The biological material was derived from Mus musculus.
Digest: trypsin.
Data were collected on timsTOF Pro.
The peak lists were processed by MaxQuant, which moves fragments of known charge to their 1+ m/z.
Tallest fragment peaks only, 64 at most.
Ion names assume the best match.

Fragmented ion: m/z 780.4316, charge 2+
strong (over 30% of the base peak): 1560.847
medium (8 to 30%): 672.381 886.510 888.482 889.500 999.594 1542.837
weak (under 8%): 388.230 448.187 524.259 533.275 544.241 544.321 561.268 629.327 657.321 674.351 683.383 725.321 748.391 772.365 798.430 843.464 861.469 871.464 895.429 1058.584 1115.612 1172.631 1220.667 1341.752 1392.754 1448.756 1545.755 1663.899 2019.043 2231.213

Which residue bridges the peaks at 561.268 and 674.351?
Here the gap is 113.083, a match for leucine or isoleucine (L/I) with its residue mass of 113.084.

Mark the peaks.
388.230: y4
544.321: y6
672.381: y7
886.510: y8
999.594: y9
1341.752: y12
448.187: b4
561.268: b5
674.351: b6
888.482: b7
1115.612: b9
1172.631: b10
544.241: b5-NH3
657.321: b6-NH3
871.464: b7-NH3
533.275: a5

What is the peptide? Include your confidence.
AFNDLLK[+86.0368]QVGGVGR
Assignment confidence: 0.90
Not ruled out: -

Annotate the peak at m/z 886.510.
That's y8 at m/z 886.510, in other words the last 8 residues (KQVGGVGR), charge 1+.

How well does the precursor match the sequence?
The theoretical value, m/z 780.4306, yields a relative error of +1.2 ppm.